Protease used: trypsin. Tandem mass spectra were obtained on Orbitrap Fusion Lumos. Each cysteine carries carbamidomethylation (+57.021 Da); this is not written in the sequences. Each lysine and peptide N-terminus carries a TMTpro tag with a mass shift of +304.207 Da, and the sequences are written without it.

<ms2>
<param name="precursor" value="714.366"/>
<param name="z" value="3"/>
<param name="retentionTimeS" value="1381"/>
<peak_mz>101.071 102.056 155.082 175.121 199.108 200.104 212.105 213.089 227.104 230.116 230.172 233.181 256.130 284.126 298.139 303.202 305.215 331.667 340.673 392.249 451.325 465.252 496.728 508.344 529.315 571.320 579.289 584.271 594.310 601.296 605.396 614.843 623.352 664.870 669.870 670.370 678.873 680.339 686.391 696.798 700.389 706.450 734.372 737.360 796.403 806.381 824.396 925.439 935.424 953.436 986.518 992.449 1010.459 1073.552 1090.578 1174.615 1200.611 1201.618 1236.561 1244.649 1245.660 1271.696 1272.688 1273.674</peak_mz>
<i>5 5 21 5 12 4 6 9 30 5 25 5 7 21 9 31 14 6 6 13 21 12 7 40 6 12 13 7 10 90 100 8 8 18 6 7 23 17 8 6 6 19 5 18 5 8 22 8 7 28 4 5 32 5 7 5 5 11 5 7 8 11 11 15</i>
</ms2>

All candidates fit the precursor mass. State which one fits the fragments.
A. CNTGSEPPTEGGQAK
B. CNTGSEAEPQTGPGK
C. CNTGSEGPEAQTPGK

C
Match counts for b and y ions: 7 for A, 10 for B and 13 for C.

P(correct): 0.99
Annotated peaks: 605.396 -> y3, 508.344 -> y2, 1010.459 -> b7, 303.202 -> y3(2+), 227.104 -> int. PE, 953.436 -> b6, 824.396 -> b5, 451.325 -> y1, 284.126 -> int. EGP, 155.082 -> int. GP, 706.450 -> y4, 737.360 -> b4, 680.339 -> b3, 305.215 -> cleaved tag, 579.289 -> b2, 465.252 -> b1, 199.108 -> int. TP, 298.139 -> int. PEA, 806.381 -> b5-H2O, 925.439 -> a6, 935.424 -> b6-H2O, 256.130 -> int. TPG, 212.105 -> int. QT-H2O, 102.056 -> E immonium, 1236.561 -> b9, 796.403 -> a5, 230.116 -> int. QT, 992.449 -> b7-H2O, 101.071 -> Q immonium, 200.104 -> int. AQ